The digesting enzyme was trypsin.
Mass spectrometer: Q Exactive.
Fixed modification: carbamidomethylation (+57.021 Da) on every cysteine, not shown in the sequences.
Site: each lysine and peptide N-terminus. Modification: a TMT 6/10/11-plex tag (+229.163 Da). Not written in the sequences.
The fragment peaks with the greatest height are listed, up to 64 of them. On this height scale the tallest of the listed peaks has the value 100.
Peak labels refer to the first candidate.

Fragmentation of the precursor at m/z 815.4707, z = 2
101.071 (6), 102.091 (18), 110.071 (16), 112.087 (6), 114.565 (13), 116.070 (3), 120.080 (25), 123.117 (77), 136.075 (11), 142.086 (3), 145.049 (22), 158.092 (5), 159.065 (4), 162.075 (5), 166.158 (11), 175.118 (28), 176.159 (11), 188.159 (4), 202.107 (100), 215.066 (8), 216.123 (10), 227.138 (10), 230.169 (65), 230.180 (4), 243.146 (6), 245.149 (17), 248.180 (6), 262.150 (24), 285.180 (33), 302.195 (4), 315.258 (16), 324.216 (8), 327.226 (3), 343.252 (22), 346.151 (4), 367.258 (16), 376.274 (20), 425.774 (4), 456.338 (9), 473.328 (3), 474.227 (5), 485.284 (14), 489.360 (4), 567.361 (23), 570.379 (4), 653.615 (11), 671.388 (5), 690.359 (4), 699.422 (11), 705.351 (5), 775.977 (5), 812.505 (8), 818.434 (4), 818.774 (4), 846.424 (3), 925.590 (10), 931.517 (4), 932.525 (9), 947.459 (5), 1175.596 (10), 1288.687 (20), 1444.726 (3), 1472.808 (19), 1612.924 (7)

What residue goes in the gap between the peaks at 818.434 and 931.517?
The observed gap, 113.083, agrees with the residue mass of leucine or isoleucine (L/I), 113.084.

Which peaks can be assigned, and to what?
175.118 = y(1) +R; 262.150 = y(2) +S; 705.351 = y(6); 818.434 = y(7) +I; 931.517 = y(8) +I; 343.252 = b(1) +I; 456.338 = b(2) +I; 570.379 = b(3) +N; 699.422 = b(4) +E; 812.505 = b(5) +I; 925.590 = b(6) +I; 158.092 = y(1)-NH3; 315.258 = a(1); 101.071 = imm(Q); 112.087 = imm(R-NH3); 230.169 = cleaved tag

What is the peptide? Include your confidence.
IINEIISQVESR
Estimated confidence: 99%

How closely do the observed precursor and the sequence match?
The calculated m/z equals 815.4723; accordingly, the error equals -1.9 ppm.

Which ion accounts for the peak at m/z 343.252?
What appears at m/z 343.252 is b(1), namely the first residue (I), charge 1+.

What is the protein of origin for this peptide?
K Homology domain-containing protein (NEMVEDRAFT_v1g244532, A7SDL7), residues 408 to 419.

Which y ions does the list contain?
y1, y2, y6, y7 and y8.